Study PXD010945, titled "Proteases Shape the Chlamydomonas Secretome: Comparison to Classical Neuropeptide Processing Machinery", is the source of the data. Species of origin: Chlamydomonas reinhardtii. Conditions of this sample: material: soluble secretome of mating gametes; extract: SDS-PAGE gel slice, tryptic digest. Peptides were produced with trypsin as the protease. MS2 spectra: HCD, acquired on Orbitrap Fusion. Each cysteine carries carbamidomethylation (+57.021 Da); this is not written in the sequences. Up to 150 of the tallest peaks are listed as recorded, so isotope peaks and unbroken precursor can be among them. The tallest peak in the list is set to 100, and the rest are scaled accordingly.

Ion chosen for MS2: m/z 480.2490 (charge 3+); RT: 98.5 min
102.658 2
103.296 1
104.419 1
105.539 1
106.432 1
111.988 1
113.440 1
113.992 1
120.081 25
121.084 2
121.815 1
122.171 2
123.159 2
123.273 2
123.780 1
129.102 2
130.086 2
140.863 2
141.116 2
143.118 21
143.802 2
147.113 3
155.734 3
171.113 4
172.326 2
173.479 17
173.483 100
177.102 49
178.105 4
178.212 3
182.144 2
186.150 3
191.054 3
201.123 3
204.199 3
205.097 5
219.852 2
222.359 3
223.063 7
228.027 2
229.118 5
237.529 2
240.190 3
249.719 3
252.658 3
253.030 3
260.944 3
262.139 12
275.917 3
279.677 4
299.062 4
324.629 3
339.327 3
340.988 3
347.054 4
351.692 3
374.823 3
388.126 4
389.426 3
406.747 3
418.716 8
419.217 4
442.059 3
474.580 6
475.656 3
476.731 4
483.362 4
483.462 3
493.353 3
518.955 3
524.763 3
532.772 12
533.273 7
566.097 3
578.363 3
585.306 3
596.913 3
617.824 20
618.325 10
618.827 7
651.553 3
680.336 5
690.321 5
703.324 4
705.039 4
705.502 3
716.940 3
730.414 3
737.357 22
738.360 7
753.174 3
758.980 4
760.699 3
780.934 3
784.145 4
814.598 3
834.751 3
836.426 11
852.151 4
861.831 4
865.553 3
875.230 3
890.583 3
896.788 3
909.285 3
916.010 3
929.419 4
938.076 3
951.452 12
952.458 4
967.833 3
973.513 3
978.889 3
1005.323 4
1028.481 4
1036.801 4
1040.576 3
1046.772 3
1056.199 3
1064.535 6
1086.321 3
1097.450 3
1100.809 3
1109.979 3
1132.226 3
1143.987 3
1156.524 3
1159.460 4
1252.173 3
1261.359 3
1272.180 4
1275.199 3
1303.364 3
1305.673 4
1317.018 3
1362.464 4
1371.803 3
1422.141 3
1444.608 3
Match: GFGILDVGFRDDK
P(correct): 0.99
Calculated mass: 1437.7252 Da
Precursor mass error: -0.0 ppm
Matched intensity: 34%
Bonds covered: 8 of 12
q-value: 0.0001
Neutral mass: 1437.725 Da
Order not shown by the fragments: G1-F2, G3-I4, F9-D11
Fragment assignments: 177.102 a2+; 120.081 imm. F; 737.357 y6+; 617.824 y11++; 951.452 y8+; 262.139 y2+; 532.772 y9++; 836.426 y7+; 618.325 y11++ isotope; 418.716 y7++; 618.827 y11++ 2nd isotope; 738.360 y6+ isotope; 533.273 y9++ isotope; 1064.535 y9+; 205.097 b2+; 680.336 y5+; 178.105 a2+ isotope; 419.217 y7++ isotope; 952.458 y8+ isotope; 147.113 y1+; 585.306 b6-H2O+; 130.086 y1-NH3+; 121.084 imm. F isotope; 129.102 y1-H2O+